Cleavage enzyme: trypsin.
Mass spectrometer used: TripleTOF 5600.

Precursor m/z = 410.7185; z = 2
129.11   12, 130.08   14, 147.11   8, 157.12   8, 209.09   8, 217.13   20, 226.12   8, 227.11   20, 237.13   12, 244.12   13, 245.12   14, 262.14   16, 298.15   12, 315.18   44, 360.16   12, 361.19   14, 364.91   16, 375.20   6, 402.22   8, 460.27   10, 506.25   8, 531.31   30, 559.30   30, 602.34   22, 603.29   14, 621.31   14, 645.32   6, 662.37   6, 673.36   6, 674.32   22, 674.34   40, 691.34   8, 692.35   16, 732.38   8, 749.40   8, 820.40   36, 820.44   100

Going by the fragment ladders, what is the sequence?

Precursor at m/z 410.7185 and 2+, hence neutral mass 819.422 Da.

y ladder (C-terminus first), start = water + proton (19.018):
y1 147.11: +128.09 = K
y2 262.14: +115.03 = D
y4 506.25: +244.11 = maybe F + P, or L/I + M; order not shown
y5 662.37: +156.12 = R
y6 749.40: +87.03 = S
What is left from the last y ion to MH+: 71.03 = A

b ladder, starting at 1.007 for a proton, read from the N-terminus:
b? 315.18: +314.17 = maybe K + W; order not shown
b? 559.30: +244.12 = maybe F + P, or L/I + M; order not shown
b? 674.32: +115.02 = D
MH+ minus water minus the last b ion: 128.10 = K

Combined: ASR<gap 244.12>DK. These steps give only the mass of each gap.

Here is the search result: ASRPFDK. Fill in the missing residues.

The gap of 244.12 is PF, calculated 244.121.
Total: 819.424 Da calculated, 819.422 Da from the precursor.

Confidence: very strong, 99%
Explained peaks:
315.18 b3
559.30 b5
674.32 b6
262.14 y2
245.12 y4-NH3^2+
130.08 y1-NH3
298.15 b3-NH3
360.16 int(PFD)
732.38 y6-NH3
749.40 y6
506.25 y4
147.11 y1
375.20 y6^2+
662.37 y5